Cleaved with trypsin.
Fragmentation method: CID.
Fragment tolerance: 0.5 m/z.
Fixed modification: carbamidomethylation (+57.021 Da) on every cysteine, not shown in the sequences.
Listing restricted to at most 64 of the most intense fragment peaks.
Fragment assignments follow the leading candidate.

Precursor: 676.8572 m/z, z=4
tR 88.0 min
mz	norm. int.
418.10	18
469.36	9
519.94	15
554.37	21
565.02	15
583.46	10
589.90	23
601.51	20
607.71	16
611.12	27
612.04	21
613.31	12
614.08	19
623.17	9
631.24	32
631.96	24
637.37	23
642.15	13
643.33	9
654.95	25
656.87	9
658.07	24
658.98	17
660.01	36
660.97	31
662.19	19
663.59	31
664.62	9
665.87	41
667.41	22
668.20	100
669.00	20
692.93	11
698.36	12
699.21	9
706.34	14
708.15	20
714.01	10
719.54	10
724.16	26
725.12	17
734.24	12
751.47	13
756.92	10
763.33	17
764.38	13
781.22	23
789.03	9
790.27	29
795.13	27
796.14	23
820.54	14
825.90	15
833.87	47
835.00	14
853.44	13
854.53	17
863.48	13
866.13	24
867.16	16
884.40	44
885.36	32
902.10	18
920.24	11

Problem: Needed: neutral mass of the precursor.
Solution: 2703.400 Da, the result of (m/z minus 1.00728) times 4.

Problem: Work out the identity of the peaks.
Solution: 565.02 = y5; 795.13 = y7; 866.13 = y8; 833.87 = y16++; 884.40 = y17++; 611.12 = b6; 781.22 = b8; 724.16 = b7 or y14-H2O++; 790.27 = y15++ or b17-H2O++; 867.16 = y8 isotope

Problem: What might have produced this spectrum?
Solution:
1. LDGLVIIGGVTSNTDAAQLAETFAEAK | 0.99

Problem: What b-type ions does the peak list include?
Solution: b6 and b8.

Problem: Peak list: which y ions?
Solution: y5, y7, y8, y16 and y17.

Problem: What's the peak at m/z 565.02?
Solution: m/z 565.02 is due to y5, that is, the last 5 residues (FAEAK), charge 1+.